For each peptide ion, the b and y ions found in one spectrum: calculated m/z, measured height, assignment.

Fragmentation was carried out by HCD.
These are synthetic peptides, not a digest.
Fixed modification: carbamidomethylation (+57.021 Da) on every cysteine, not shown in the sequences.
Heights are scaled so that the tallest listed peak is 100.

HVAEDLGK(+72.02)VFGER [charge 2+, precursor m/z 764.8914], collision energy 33
1. [175.119] 7 y1
2. [237.135] 45 b2
3. [304.162] 1 y2
4. [308.172] 4 b3
5. [361.183] 3 y3
6. [437.214] 3 b4
7. [461.735] 1 b8(2+)
8. [508.251] 4 y4
9. [552.241] 5 b5
10. [607.320] 4 y5
11. [665.325] 2 b6
12. [696.362] 1 y12(2+)
13. [722.347] 1 b7
14. [807.436] 3 y6
15. [864.457] 12 y7
16. [922.463] 2 b8
17. [977.541] 22 y8
18. [1021.531] 2 b9
19. [1092.568] 12 y9
20. [1168.600] 1 b10
21. [1221.611] 15 y10
22. [1225.621] 1 b11
23. [1292.648] 100 y11
24. [1354.664] 1 b12
25. [1391.717] 22 y12

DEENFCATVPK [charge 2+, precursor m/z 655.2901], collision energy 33
1. [147.113] 84 y1
2. [244.166] 100 y2
3. [245.077] 42 b2
4. [343.234] 12 y3
5. [374.119] 7 b3
6. [444.282] 4 y4
7. [488.162] 7 b4
8. [515.319] 7 y5
9. [635.231] 6 b5
10. [675.349] 16 y6
11. [822.418] 16 y7
12. [936.461] 11 y8
13. [1065.503] 8 y9

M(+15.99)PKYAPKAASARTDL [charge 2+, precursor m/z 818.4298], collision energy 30
1. [245.095] 5 b2
2. [373.190] 16 b3
3. [504.278] 2 y4
4. [515.288] 10 y10(2+)
5. [536.254] 19 b4
6. [550.807] 7 y11(2+)
7. [575.315] 2 y5
8. [607.291] 25 b5
9. [632.338] 8 y12(2+)
10. [644.845] 4 b12(2+)
11. [662.347] 6 y6
12. [696.386] 68 y13(2+)
13. [733.384] 8 y7
14. [744.912] 19 y14(2+)
15. [752.882] 20 b14(2+)
16. [804.421] 11 y8
17. [932.516] 5 y9
18. [1029.569] 100 y10
19. [1100.606] 51 y11
20. [1132.582] 2 b11
21. [1263.669] 50 y12
22. [1391.764] 12 y13

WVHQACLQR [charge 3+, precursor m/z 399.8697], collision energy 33
1. [175.119] 65 y1
2. [212.111] 16 b3(2+)
3. [286.155] 39 b2
4. [303.178] 63 y2
5. [416.262] 74 y3
6. [423.214] 32 b3
7. [448.216] 4 b7(2+)
8. [456.727] 37 y7(2+)
9. [506.261] 13 y8(2+)
10. [551.273] 3 b4
11. [576.292] 62 y4
12. [622.310] 11 b5
13. [647.329] 74 y5
14. [775.388] 100 y6
15. [912.447] 4 y7

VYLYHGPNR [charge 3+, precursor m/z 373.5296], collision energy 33
1. [175.119] 17 y1
2. [222.122] 1 y4(2+)
3. [263.139] 3 b2
4. [289.162] 2 y2
5. [290.651] 57 y5(2+)
6. [372.183] 9 y6(2+)
7. [386.215] 17 y3
8. [428.725] 4 y7(2+)
9. [443.236] 100 y4
10. [510.257] 1 y8(2+)
11. [580.295] 45 y5
12. [743.358] 34 y6
13. [856.442] 4 y7

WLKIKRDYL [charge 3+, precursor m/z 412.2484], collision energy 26
1. [132.102] 9 y1
2. [295.165] 6 y2
3. [300.171] 2 b2
4. [347.698] 2 y5(2+)
5. [404.240] 17 y6(2+)
6. [468.287] 41 y7(2+)
7. [470.790] 6 b7(2+)
8. [524.829] 100 y8(2+)
9. [552.322] 6 b8(2+)
10. [566.293] 5 y4
11. [694.388] 14 y5
12. [807.472] 21 y6
13. [935.567] 1 y7

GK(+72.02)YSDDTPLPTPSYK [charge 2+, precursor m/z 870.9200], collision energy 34
1. [147.113] 14 y1
2. [258.145] 93 b2
3. [310.176] 12 y2
4. [397.208] 7 y3
5. [421.208] 17 b3
6. [494.261] 100 y4
7. [508.240] 5 b4
8. [595.309] 8 y5
9. [692.361] 83 y6
10. [805.445] 7 y7
11. [902.498] 56 y8
12. [1003.546] 16 y9
13. [1118.573] 12 y10
14. [1233.600] 8 y11
15. [1320.632] 38 y12
16. [1483.695] 25 y13

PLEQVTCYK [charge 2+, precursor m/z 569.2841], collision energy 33
1. [147.113] 42 y1
2. [211.144] 50 b2
3. [310.176] 17 y2
4. [340.187] 18 b3
5. [468.245] 14 b4
6. [470.207] 26 y3
7. [567.314] 7 b5
8. [571.254] 49 y4
9. [668.361] 3 b6
10. [670.323] 31 y5
11. [798.381] 26 y6
12. [828.392] 2 b7
13. [927.424] 100 y7
14. [1040.508] 47 y8

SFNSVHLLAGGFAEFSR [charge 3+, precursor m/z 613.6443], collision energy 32
1. [175.119] 14 y1
2. [235.108] 27 b2
3. [262.151] 10 y2
4. [305.153] 6 y5(2+)
5. [336.659] 2 b6(2+)
6. [349.151] 4 b3
7. [378.687] 3 y6(2+)
8. [393.201] 7 b7(2+)
9. [409.219] 44 y3
10. [485.261] 1 b9(2+)
11. [538.262] 65 y4
12. [542.283] 1 b11(2+)
13. [609.299] 100 y5
14. [652.841] 19 y12(2+)
15. [672.310] 18 b6
16. [702.375] 2 y13(2+)
17. [745.891] 5 y14(2+)
18. [756.367] 18 y6
19. [785.394] 28 b7
20. [802.913] 32 y15(2+)
21. [813.389] 15 y7
22. [870.410] 58 y8
23. [876.447] 4 y16(2+)
24. [898.478] 15 b8
25. [941.448] 60 y9
26. [969.515] 11 b9
27. [1026.537] 3 b10
28. [1054.532] 35 y10
29. [1083.558] 21 b11
30. [1167.616] 18 y11
31. [1230.627] 4 b12
32. [1304.675] 7 y12

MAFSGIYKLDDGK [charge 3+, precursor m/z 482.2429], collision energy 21
1. [203.085] 19 b2
2. [204.134] 10 y2
3. [319.161] 3 y3
4. [350.153] 2 b3
5. [476.261] 3 y8(2+)
6. [504.772] 5 y9(2+)
7. [547.272] 2 y5
8. [548.288] 16 y10(2+)
9. [621.297] 3 b11(2+)
10. [621.822] 100 y11(2+)
11. [657.340] 98 y12(2+)
12. [838.430] 3 y7